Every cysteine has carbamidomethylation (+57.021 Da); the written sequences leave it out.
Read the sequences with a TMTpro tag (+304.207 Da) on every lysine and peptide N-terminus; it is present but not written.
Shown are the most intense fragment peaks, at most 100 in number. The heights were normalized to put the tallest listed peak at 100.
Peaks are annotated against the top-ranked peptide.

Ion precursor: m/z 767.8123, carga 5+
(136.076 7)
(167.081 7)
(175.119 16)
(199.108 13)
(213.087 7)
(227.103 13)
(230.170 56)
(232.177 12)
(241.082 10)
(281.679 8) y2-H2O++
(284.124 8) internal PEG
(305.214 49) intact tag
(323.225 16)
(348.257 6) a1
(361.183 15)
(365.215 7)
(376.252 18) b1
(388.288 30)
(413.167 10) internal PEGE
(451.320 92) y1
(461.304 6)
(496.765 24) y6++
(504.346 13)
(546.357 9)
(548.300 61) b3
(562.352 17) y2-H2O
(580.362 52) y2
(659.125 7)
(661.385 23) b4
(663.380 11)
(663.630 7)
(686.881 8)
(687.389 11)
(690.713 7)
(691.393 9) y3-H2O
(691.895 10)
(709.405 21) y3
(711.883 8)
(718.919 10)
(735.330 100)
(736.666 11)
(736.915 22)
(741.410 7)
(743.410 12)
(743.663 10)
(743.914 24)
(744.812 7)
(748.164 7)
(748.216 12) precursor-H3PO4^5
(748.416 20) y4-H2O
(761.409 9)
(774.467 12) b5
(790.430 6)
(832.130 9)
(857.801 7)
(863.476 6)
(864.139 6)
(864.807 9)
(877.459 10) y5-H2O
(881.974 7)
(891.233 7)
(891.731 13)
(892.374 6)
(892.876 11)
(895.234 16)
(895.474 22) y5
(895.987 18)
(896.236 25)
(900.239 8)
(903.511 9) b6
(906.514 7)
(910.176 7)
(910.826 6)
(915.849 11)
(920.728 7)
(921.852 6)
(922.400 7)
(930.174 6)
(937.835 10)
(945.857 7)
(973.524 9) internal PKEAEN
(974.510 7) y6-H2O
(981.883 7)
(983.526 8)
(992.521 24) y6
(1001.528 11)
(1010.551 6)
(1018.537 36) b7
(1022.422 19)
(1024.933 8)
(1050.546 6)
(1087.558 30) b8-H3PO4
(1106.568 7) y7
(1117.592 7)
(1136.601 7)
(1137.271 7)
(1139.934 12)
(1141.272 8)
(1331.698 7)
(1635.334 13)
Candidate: AGDLLEDS(+79.97)PKRPKEAENPEGEEK (confidence 99%)
Modifications: phosphorylation on S8
Error: +1.5 ppm
Bonds covered: 12 of 22
Source protein: Hepatoma-derived growth factor (HDGF, P51858)
Organism: Homo sapiens
Precursor neutral mass: 3834.025 Da
Residues whose order the peaks leave open: G2-D3, S8-E16, E19-G20

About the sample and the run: Sample organism: Homo sapiens. Recorded for this sample: material: cortical organoids. The peptides come from proteins digested with trypsin. Spectra were acquired by HCD fragmentation; the instrument was Orbitrap Fusion Lumos.